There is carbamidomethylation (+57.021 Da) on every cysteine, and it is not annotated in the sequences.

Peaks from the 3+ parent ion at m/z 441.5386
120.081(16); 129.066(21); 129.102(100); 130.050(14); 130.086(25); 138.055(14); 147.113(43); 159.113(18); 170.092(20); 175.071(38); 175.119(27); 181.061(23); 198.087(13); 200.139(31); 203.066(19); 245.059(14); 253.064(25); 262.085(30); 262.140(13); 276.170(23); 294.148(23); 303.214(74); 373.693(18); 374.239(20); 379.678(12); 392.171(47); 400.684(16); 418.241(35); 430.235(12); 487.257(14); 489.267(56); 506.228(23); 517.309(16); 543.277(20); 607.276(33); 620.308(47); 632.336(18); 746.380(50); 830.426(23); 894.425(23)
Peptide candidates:
#1 DSM[Oxidation]NINDVDKR (very strong)
Mods: oxidation on M3
Calculated monoisotopic mass: 1321.5932 Da
Precursor mass error: +0.6 ppm
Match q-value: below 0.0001
Protein: rRNA ribonuclease (SMUL_2082, A0AA86AP70)
Location: 325-335
Species: Sulfurospirillum multivorans
Precursor neutral mass: 1321.594 Da
Identified fragments: 175.071: a2, 175.119: y1, 203.066: b2, 303.214: y2, 373.693: y6++, 418.241: y3, 430.235: y7++, 487.257: y8++, 517.309: y4, 632.336: y5, 746.380: y6

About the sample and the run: The study's record names Sulfurospirillum multivorans and Sulfurospirillum cavolei NBRC 109482. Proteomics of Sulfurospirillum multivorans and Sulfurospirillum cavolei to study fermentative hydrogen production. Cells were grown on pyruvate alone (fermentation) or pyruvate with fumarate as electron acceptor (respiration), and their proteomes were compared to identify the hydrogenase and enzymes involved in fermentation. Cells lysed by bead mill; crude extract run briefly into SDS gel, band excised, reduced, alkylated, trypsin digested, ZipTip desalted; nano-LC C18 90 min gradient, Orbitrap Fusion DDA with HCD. Sample details: material: cells; extract: crude extract, short SDS gel cleanup. The digestion used trypsin. The instrument was Orbitrap Fusion, and the fragmentation method was HCD.